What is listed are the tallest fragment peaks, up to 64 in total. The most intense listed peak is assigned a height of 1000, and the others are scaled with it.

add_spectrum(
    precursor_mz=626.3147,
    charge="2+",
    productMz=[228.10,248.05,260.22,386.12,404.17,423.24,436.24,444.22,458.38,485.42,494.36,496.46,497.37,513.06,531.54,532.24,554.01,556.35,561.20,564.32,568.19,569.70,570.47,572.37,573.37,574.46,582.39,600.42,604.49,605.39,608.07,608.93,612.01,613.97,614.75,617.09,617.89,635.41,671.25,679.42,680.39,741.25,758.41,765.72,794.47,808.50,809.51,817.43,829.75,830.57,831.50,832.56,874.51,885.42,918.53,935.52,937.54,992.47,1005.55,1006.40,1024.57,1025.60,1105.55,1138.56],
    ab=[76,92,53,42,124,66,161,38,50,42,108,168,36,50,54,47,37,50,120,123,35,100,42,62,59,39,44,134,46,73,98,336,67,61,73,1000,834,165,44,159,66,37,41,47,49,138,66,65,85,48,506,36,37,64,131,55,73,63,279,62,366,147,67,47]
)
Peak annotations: 228.10: b(2), 260.22: y(2), 423.24: y(3), 444.22: b(4), 494.36: y(4), 556.35: b(5)-17, 569.70: y(10)^2, 605.39: y(5)-17, 617.09: p-18^2, 679.42: y(6), 680.39: y(6) M+1, 758.41: b(7), 808.50: y(7), 809.51: y(7) M+1, 937.54: y(8), 992.47: b(9), 1024.57: y(9), 1025.60: y(9) M+1, 1105.55: b(10), 1138.56: y(10)
Peptide candidates:
  INSEEGQAYLK (0.99)
Explained intensity: 37%; Cleavages seen: 9 of 10; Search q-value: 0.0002; Order not fixed by the main ion series: G6-Q7

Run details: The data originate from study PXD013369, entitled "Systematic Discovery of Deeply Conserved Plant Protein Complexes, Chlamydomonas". Taxon: Chlamydomonas reinhardtii. Conditions of this sample: run type: fraction series; strain: UTEX 2337 (cell wall-less); material: whole cells; extract: nuclear extract (CelLytic PN kit); method: size exclusion fractionation (BioSep-SEC-s4000), Orbitrap Fusion; fraction: 27. Enzyme: trypsin. Fragment masses are of low resolution, good to about 0.5 m/z.